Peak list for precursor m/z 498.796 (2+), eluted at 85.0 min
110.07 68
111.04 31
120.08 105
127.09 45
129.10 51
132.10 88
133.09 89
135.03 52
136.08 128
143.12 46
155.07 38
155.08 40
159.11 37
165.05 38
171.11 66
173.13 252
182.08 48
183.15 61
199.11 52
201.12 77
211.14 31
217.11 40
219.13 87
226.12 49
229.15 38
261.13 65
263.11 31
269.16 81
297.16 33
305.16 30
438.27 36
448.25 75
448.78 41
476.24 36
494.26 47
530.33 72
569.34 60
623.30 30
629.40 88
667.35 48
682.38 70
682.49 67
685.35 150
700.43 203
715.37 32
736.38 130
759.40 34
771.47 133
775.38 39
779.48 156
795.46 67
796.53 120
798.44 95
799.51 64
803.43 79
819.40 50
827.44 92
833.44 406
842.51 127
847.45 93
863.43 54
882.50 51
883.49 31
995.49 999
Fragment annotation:
127.09 a2
132.10 y1
155.08 b2
226.12 b3
269.16 a4
297.16 b4
530.33 y4
629.40 y5
700.43 y6
771.47 y7
842.51 y8
Rank 1: GPAAAVLREL (0.99)
Chemical formula: C44H77N13O13 | Calculated monoisotopic mass: 995.5764 Da | Explained intensity: 17% | Bond coverage: 6 of 9 | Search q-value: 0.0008 | Source protein: C-X-C motif chemokine 5 (CXCL5, P42830) | Precursor neutral mass: 995.577 Da

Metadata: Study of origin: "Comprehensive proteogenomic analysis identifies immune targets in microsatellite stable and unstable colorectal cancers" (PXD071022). Sampled organism(s): Homo sapiens. The peptides were not produced by a protease digestion step. Analysis was carried out on Orbitrap Ascend.